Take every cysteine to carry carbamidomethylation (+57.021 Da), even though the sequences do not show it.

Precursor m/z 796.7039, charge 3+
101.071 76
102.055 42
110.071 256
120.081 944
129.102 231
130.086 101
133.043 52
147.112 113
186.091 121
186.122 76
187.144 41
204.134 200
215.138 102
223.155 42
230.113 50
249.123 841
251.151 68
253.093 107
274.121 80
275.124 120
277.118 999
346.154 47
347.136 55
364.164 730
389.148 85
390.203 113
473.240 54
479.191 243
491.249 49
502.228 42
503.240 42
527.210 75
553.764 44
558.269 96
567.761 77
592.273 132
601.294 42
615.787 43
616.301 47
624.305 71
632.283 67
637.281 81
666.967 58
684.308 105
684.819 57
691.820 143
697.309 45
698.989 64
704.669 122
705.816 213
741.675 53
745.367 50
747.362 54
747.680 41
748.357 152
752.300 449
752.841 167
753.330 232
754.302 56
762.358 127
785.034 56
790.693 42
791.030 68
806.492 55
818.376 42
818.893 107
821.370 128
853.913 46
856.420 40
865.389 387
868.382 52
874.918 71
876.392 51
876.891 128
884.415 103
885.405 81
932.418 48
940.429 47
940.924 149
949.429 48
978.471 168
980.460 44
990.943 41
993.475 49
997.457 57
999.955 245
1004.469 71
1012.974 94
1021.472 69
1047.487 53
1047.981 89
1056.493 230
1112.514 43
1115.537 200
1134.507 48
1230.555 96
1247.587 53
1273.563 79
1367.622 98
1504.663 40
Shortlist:
  FELTQQHHHDHLICLDCGK, 99%
Chemical formula: C102H154N32O31S2; Monoisotopic mass: 2387.0899 Da; Residues the ladder does not order: none
Fragment ions: y1 147.112 | y2 204.134 | y3 364.164 | y4 479.191 | y5 592.273 | y6 752.300 | y7 865.389 | y8 978.471 | y9 1115.537 | y9++ 558.269 | y10 1230.555 | y10++ 615.787 | y11 1367.622 | y11++ 684.308 | y12 1504.663 | y12++ 752.841 | y13++ 821.370 | y14++ 885.405 | y15++ 949.429 | y16++ 999.955 | y16+++ 666.967 | y17++ 1056.493 | y17+++ 704.669 | y18+++ 747.680 | b2 277.118 | b3 390.203 | b4 491.249 | b6 747.362 | b7 884.415 | b8 1021.472 | b10 1273.563 | b10++ 637.281 | b11++ 705.816 | b12++ 762.358 | b13++ 818.893 | b16++ 1012.974 | y1-H2O 129.102 | y1-NH3 130.086 | y2-H2O 186.122 | y3-H2O 346.154 | y3-NH3 347.136 | y14-H2O++ 876.392 | y14-NH3++ 876.891 | y15-H2O++ 940.429 | y15-NH3++ 940.924 | y16-H2O++ 990.943 | y17-H2O++ 1047.487 | y17-NH3++ 1047.981 | b4-H2O 473.240 | b5-H2O 601.294 | b8-NH3 1004.469 | b11-NH3++ 697.309 | a2 249.123 | precursor-H2O+++ 790.693 | precursor-NH3+++ 791.030 | internal LT-CO 187.144 | internal LT 215.138 | internal HL-CO 223.155 | internal TQ 230.113 | internal HL 251.151 | internal HD 253.093 | internal IC 274.121 | internal HH 275.124 | internal CLD 389.148 | internal ICLD 502.228 | internal HHHD 527.210 | Imm-Q 101.071 | Imm-E 102.055 | Imm-H 110.071 | Imm-F 120.081 | Imm-C(cam) 133.043

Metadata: enzyme=trypsin. These are HCD spectra acquired on Q Exactive HF.